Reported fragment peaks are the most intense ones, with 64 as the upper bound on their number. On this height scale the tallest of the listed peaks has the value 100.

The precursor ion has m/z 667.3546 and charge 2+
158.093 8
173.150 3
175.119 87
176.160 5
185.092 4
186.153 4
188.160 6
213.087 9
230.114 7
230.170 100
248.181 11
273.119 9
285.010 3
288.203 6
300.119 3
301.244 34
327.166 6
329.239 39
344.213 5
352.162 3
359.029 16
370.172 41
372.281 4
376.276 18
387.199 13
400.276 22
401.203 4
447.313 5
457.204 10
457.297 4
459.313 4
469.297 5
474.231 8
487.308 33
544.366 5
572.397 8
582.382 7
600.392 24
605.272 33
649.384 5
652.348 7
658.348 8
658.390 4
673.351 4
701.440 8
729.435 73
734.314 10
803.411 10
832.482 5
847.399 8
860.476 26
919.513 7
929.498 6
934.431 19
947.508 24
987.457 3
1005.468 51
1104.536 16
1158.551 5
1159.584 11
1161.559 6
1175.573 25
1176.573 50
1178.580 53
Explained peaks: {"230.170": "cleaved tag", "175.119": "y1", "729.435": "b5", "1005.468": "y9", "370.172": "y3-NH3", "329.239": "b1", "301.244": "a1", "605.272": "y5", "487.308": "b3", "860.476": "b6", "600.392": "b4", "947.508": "b7", "400.276": "b2", "934.431": "y8", "387.199": "y3", "1159.584": "b9", "457.204": "y4-NH3", "734.314": "y6", "273.119": "y2-NH3", "213.087": "internal PD", "158.093": "y1-NH3", "474.231": "y4", "658.348": "precursor-H2O++", "701.440": "a5", "847.399": "y7", "572.397": "a4", "919.513": "a7", "582.382": "b4-H2O", "929.498": "b7-H2O", "469.297": "b3-H2O", "832.482": "a6", "459.313": "a3", "372.281": "a2", "401.203": "internal ASIE", "185.092": "internal SP", "987.457": "y9-H2O", "300.119": "internal SPD"}
Candidate: [+229.1629]-VASIEMSPDR
Estimated confidence: 99%
Bonds covered: 8 of 9
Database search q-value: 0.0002
From protein: Lipid storage droplet-2, isoform E (Lsd-2, X2JKC1)
Precursor neutral mass: 1332.695 Da
Order not shown by the fragments: P8-D9

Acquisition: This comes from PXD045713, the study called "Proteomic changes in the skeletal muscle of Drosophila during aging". The biological source of the sample is Drosophila melanogaster. Conditions of this sample: run type: fraction series; strain: w1118; material: thorax (skeletal muscle), male; mixed conditions: age 1 week and 8 weeks; fraction: 14. Enzymatic digestion was performed using trypsin. MS2 spectra: HCD, acquired on Orbitrap Fusion.